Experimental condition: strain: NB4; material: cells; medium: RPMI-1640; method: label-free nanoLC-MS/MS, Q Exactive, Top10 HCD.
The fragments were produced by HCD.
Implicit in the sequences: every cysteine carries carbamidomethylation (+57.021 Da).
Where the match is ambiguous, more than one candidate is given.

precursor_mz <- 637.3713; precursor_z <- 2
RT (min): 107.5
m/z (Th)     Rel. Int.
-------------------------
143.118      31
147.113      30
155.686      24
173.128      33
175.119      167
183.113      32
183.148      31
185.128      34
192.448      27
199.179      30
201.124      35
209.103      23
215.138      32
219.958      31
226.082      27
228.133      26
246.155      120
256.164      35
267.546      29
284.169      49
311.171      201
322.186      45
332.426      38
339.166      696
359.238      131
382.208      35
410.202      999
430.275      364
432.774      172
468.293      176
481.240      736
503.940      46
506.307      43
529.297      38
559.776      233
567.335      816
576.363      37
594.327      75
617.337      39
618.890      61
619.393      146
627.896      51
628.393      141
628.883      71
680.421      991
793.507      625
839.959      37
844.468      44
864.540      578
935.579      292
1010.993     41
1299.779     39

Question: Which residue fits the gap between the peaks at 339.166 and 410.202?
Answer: The observed gap, 71.036, agrees with the residue mass of alanine (A), 71.037.

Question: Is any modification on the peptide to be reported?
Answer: Yes, this peptide has cyclisation to pyroglutamate on the N-terminus.

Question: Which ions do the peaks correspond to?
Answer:
| m/z | ion |
|---|---|
| 175.119 | y1 +R |
| 246.155 | y2 +A |
| 359.238 | y3 +I |
| 430.275 | y4 +A |
| 567.335 | y5 +H |
| 680.421 | y6 +L |
| 793.507 | y7 +L |
| 864.540 | y8 +A |
| 432.774 | y8(2+) |
| 935.579 | y9 +A |
| 468.293 | y9(2+) |
| 226.082 | b2 +[-17.0265]-QN |
| 339.166 | b3 +L |
| 410.202 | b4 +A |
| 481.240 | b5 +A |
| 594.327 | b6 +L |
| 844.468 | b8 +LH |
| 311.171 | a3 |
| 382.208 | a4 |
| 185.128 | int(LA) |
| 209.103 | int(HA) |
| 228.133 | int(NL) |
| 256.164 | int(LAA) |
| 322.186 | int(LHA) |

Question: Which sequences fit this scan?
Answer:
  [-17.0265]-QNLAALLHAIAR: 0.99

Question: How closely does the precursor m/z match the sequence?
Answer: The theoretical value, m/z 637.3724, yields a relative error of -1.7 ppm.